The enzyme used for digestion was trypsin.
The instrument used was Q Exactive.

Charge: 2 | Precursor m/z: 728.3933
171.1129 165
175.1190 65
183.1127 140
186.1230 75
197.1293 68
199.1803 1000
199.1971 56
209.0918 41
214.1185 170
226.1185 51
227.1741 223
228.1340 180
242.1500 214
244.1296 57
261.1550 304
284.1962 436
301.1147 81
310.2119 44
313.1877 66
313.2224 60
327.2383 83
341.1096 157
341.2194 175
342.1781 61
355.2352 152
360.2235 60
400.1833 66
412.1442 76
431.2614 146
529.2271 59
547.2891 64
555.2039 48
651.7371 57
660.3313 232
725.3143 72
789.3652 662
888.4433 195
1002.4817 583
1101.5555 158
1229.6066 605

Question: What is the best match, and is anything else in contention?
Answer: {"LIGAVNVENDAVNK": 0.99}

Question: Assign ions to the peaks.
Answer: int IG = 171.1129; int VN-CO = 186.1230; a2 = 199.1803; int VN = 214.1185; b2 = 227.1741; int GAV = 228.1340; int IGA = 242.1500; y2-NH3 = 244.1296; y2 = 261.1550; b3 = 284.1962; int NDA = 301.1147; int VNV = 313.1877; a4 = 327.2383; int IGAV = 341.2194; int GAVN = 342.1781; b4 = 355.2352; y3 = 360.2235; int NDAV = 400.1833; y4 = 431.2614; y6 = 660.3313; y7 = 789.3652; y8 = 888.4433; y9 = 1002.4817; y10 = 1101.5555; y12 = 1229.6066

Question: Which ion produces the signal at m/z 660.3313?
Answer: That's y6 at m/z 660.3313, in other words the last 6 residues (NDAVNK), charge 1+.

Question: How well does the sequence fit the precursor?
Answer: That is an error of -0.6 ppm, since the calculated m/z is 728.3937.

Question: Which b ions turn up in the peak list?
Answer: b2, b3 and b4.